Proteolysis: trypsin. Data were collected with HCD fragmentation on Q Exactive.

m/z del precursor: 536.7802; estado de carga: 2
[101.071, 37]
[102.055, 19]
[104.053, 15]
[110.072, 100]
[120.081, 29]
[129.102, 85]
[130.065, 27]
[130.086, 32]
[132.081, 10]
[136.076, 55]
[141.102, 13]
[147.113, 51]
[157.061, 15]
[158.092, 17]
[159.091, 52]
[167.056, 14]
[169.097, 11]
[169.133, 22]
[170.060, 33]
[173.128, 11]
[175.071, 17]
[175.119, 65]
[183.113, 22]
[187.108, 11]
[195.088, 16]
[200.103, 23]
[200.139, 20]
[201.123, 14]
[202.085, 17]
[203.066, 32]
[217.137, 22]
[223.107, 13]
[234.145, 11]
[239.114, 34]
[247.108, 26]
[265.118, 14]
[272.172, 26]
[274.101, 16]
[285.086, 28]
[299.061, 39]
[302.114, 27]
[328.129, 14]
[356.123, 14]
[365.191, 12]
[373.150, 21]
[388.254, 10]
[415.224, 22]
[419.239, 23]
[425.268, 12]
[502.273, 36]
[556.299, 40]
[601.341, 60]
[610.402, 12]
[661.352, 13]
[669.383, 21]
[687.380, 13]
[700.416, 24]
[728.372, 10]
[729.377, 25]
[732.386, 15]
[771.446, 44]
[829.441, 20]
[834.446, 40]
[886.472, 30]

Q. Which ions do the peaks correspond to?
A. 101.07 Imm-Q | 158.09 y1-NH3 | 159.09 Imm-W | 175.12 y1 | 302.11 b2 | 373.15 b3 | 502.27 y4 | 601.34 y5 | 700.42 y6 | 771.45 y7 | 886.47 y8

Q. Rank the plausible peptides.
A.
- WDAVVAQQR, firm

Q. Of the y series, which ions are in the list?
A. y1, y4, y5, y6, y7 and y8.

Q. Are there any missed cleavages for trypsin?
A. Missed cleavages: none.

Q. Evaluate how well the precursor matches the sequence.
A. Taking 536.7803 as the calculated m/z, the error equals -0.3 ppm.